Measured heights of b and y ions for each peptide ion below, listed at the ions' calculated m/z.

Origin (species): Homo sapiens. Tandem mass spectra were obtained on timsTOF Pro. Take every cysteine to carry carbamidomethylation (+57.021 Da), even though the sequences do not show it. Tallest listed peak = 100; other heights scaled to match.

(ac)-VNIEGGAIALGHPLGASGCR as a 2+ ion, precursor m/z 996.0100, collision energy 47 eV
256.1292 100 <b2>
369.2133 45 <b3>
392.1711 51 <y3>
479.2031 29 <y4>
498.2558 56 <b4>
550.2402 20 <y5>
555.2773 41 <b5>
607.2617 35 <y6>
612.2988 43 <b6>
683.3359 67 <b7>
720.3458 34 <y7>
796.4199 39 <b8>
817.3985 71 <y8>
867.4570 29 <b9>
954.4574 8 <y9>
980.5411 43 <b10>
1011.4789 64 <y10>
1037.5626 7 <b11>
1124.5630 52 <y11>
1174.6215 37 <b12>
1195.6001 45 <y12>
1493.7642 31 <y16>
1622.8068 24 <y17>

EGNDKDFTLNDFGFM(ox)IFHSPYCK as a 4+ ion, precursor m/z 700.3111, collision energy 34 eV
301.1143 11 <b3>
307.1435 72 <y2>
469.7131 80 <y7++>
470.2068 40 <y3>
526.2551 49 <y8++>
544.2361 36 <b5>
567.2595 100 <y4>
599.7728 39 <y9++>
625.2702 86 <b11++>
654.2916 43 <y5>
659.2631 34 <b6>
673.3070 50 <y10++>
701.8177 61 <y11++>
727.3151 49 <b13++>
775.3520 77 <y12++>
791.3505 50 <y6>
806.3315 32 <b7>
832.8654 61 <y13++>
889.8869 51 <y14++>
907.3792 49 <b8>
938.4189 52 <y7>
946.4290 65 <y15++>
1004.4433 18 <b17++>
1020.4633 22 <b9>
1051.5029 54 <y8>
1249.5331 28 <b11>

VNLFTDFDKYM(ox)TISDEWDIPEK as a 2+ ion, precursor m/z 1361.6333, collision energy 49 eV
373.2082 100 <y3>
474.2711 85 <b4>
486.2922 73 <y4>
837.4141 88 <b7>
952.4411 27 <b8>
1243.5994 70 <b10>

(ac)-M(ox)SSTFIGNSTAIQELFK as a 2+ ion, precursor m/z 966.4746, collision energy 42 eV
277.0853 31 <b2>
294.1812 45 <y2>
364.1173 32 <b3>
407.2653 41 <y3>
465.1650 65 <b4>
536.3079 82 <y4>
612.2334 84 <b5>
664.3665 28 <y5>
725.3174 100 <b6>
777.4505 34 <y6>
782.3389 29 <b7>
848.4876 23 <y7>
896.3818 5 <b8>
949.5353 15 <y8>
983.4139 25 <b9>
1036.5674 20 <y9>
1084.4615 5 <b10>
1150.6102 5 <y10>
1207.6317 44 <y11>
1268.5828 11 <b12>
1320.7158 21 <y12>
1467.7842 12 <y13>
1655.8639 5 <y15>

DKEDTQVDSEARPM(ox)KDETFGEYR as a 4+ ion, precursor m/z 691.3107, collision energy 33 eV
244.1292 19 <b2>
338.1823 39 <y2>
373.1718 23 <b3>
467.2249 56 <y3>
488.1987 29 <b4>
524.2463 100 <y4>
572.7671 63 <y9++>
589.2464 40 <b5>
671.3148 56 <y5>
687.8102 37 <b12++>
694.8112 45 <y11++>
717.3050 28 <b6>
772.3624 36 <y6>
772.8618 5 <y12++>
808.3803 18 <y13++>
809.8543 35 <b14++>
816.3734 16 <b7>
901.4050 6 <y7>
916.4176 37 <y15++>
931.4003 11 <b8>
931.4153 19 <b16++>
973.9311 39 <y16++>
995.9366 40 <b17++>
1016.4319 22 <y8>
1018.4324 16 <b9>
1023.4653 32 <y17++>
1147.4750 27 <b10>
1148.5054 30 <b20++>
1195.5319 26 <y20++>

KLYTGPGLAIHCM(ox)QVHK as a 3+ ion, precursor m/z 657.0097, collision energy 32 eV
242.1863 44 <b2>
284.1717 34 <y2>
383.2401 48 <y3>
405.2496 29 <b3>
451.2607 65 <b9++>
478.2155 37 <y7++>
506.2973 40 <b4>
511.2987 14 <y4>
534.7575 42 <y8++>
563.3188 31 <b5>
570.2761 30 <y9++>
576.3322 38 <b11++>
626.8181 50 <y10++>
656.3475 46 <b12++>
658.3341 43 <y5>
703.8552 31 <y12++>
717.3930 8 <b7>
732.3660 100 <y13++>
782.8898 59 <y14++>
793.8945 14 <b14++>
818.3647 6 <y6>
830.4771 13 <b8>
843.4287 34 <b15++>
864.4214 97 <y15++>
901.5142 39 <b9>
911.9582 52 <b16++>
920.9635 67 <y16++>
955.4236 38 <y7>
1014.5983 34 <b10>
1068.5077 49 <y8>
1139.5448 38 <y9>
1586.7817 14 <b14>

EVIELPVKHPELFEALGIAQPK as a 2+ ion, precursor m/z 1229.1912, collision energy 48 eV
443.2613 45 <y4>
471.2449 81 <b4>
556.3453 41 <y5>
584.3290 28 <b5>
613.3668 87 <y6>
681.3818 70 <b6>
726.4509 76 <y7>
780.4502 60 <b7>
797.4880 12 <y8>
908.5452 12 <b8>
1045.6040 100 <b9>
1186.6830 13 <y11>
1412.7784 51 <y13>

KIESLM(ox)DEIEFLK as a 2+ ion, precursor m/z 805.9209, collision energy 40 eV
242.1863 33 <b2>
260.1969 49 <y2>
371.2289 63 <b3>
407.2653 42 <y3>
458.2609 26 <b4>
536.3079 100 <y4>
571.3450 30 <b5>
649.3920 43 <y5>
718.3804 59 <b6>
778.4345 37 <y6>
833.4073 34 <b7>
893.4615 33 <y7>
962.4500 33 <b8>
1040.4968 38 <y8>
1075.5339 26 <b9>
1153.5809 30 <y9>
1204.5765 38 <b10>
1240.6129 35 <y10>
1351.6450 20 <b11>
1369.6555 26 <y11>
1464.7290 26 <b12>
1482.7396 13 <y12>

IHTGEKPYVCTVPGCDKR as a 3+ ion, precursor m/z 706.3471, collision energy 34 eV
251.1503 32 <b2>
303.2139 32 <y2>
352.1979 17 <b3>
366.6765 34 <y6++>
382.2085 14 <b7++>
409.2194 16 <b4>
416.2107 16 <y7++>
418.2408 11 <y3>
513.2744 18 <b9++>
538.2620 13 <b5>
546.7499 9 <y9++>
578.2715 15 <y4>
593.2897 9 <b10++>
635.2930 20 <y5>
643.8135 18 <b11++>
666.3569 13 <b6>
693.3477 11 <b12++>
726.3421 13 <y12++>
732.3458 100 <y6>
790.3896 22 <y13++>
831.4141 31 <y7>
883.4216 12 <y15++>
907.9136 18 <b16++>
926.4730 9 <b8>
932.4619 12 <y8>
933.9455 15 <y16++>
1025.5415 13 <b9>
1092.4924 14 <y9>
1191.5609 6 <y10>
1286.6198 5 <b11>
1385.6882 11 <b12>
1451.6770 18 <y12>

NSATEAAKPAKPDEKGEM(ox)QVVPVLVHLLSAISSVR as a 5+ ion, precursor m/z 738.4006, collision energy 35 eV
202.0822 43 <b2>
361.2194 38 <y3>
374.1670 6 <b4>
448.2514 32 <y4>
503.2096 33 <b5>
541.8195 66 <y10++>
561.3355 28 <y5>
574.2467 32 <b6>
591.3537 33 <y11++>
632.3726 26 <y6>
641.3253 19 <b13++>
645.2839 22 <b7>
697.4299 21 <y13++>
719.4046 78 <y7>
745.9563 100 <y14++>
795.4905 44 <y15++>
832.4887 57 <y8>
845.0247 36 <y16++>
870.4316 15 <b9>
909.0540 27 <y17++>
945.5728 45 <y9>
1050.0073 40 <b20++>
1082.6317 6 <y10>
1099.5415 12 <b21++>
1139.6512 16 <y21++>
1181.7001 14 <y11>

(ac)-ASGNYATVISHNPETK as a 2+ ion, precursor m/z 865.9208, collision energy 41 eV
248.1605 40 <y2>
372.1514 40 <b4>
377.2031 17 <y3>
474.2558 40 <y4>
535.2147 100 <b5>
588.2988 39 <y5>
606.2518 24 <b6>
707.2995 8 <b7>
725.3577 21 <y6>
806.3679 11 <b8>
812.3897 32 <y7>
919.4520 15 <b9>
925.4738 36 <y8>
1024.5422 16 <y9>
1125.5898 6 <y10>
1143.5430 3 <b11>
1196.6270 27 <y11>
1257.5858 8 <b12>
1359.6903 6 <y12>
1530.7546 13 <y14>
1584.7289 9 <b15>